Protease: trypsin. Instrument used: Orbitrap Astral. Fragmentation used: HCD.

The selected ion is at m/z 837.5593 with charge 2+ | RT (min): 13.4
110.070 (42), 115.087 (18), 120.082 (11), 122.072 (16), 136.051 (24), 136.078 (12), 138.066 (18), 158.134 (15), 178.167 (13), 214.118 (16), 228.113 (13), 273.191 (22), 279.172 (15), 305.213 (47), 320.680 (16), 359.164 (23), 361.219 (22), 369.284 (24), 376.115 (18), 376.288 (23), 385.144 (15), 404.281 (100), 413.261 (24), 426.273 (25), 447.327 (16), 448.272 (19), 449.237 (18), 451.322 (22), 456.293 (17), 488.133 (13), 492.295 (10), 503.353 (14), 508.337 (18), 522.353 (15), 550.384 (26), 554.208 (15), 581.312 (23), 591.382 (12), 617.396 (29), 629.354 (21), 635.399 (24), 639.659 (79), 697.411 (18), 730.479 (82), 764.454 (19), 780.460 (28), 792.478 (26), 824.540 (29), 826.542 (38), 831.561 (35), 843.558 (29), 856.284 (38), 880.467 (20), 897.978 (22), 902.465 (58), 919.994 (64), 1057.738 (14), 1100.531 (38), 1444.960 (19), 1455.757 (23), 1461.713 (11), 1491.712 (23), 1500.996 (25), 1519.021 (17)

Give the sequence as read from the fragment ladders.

With m/z 837.5593 and charge 2+, the precursor has a neutral mass of 1673.104 Da.

With water plus a proton (19.018) as the starting point, the y ladder from the C-terminus reads:
y1 451.322: +432.304 = K(+304.21)
y2 522.353: +71.031 = A
y(n) 831.561: +309.208 = a stretch of undetermined residues
y(n) 1057.738: +226.177 = perhaps L/I + L/I
MH+ - last y ion: 616.37 = a stretch of undetermined residues

b series, N-terminal end first, starting from the mass of a proton (1.007):
b1 404.281: +403.274 = V with the terminal +304.21
b2 503.353: +99.072 = V
b3 617.396: +114.043 = N
b4 730.479: +113.083 = L/I
b5 843.558: +113.079 = L/I

The steps fix [TMTpro]-VVNLL{309.208}AK[TMTpro], where a mass stands for residues that they leave open. Mass does not tell L from I, so L stands for either.

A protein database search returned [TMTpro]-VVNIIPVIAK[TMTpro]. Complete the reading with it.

PVI accounts for the 309.208 gap (calc. 309.205).
Peptide mass: 1673.110 Da (calculated).

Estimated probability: 99%
Peak labels: 451.32 is y(1), 522.35 is y(2), 831.56 is y(5), 1057.74 is y(7), 404.28 is b(1), 503.35 is b(2), 617.40 is b(3), 730.48 is b(4), 843.56 is b(5), 826.54 is b(5)-NH3, 376.29 is a(1), 305.21 is tag ion